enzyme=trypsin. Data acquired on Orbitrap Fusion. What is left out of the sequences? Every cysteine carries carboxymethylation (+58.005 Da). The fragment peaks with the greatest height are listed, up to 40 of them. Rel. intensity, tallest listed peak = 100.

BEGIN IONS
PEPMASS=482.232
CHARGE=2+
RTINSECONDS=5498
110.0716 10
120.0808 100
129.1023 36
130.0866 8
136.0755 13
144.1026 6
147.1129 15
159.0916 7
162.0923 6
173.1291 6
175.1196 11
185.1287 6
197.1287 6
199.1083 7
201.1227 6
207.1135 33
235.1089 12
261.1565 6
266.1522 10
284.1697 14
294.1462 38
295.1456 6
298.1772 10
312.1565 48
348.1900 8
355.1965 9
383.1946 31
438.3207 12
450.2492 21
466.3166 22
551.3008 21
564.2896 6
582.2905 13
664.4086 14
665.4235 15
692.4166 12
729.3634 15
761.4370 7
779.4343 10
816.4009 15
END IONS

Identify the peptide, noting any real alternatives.
FSFSFSNK
Confidence in the match: confident, 99%

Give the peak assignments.
mz,ion
120.0808,Imm-F
129.1023,y(1)-18
130.0866,y(1)-17
147.1129,y(1)
207.1135,a(2)
235.1089,b(2)
261.1565,y(2)
348.1900,y(3)
582.2905,y(5)
729.3634,y(6)
816.4009,y(7)

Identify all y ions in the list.
y1, y2, y3, y5, y6 and y7.

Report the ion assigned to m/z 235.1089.
m/z 235.1089 is assigned as b(2), that is, the first 2 residues (FS), charge 1+.

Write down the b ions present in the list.
b2.

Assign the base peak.
m/z 120.0808 represents Imm-F, namely the immonium ion of phenylalanine.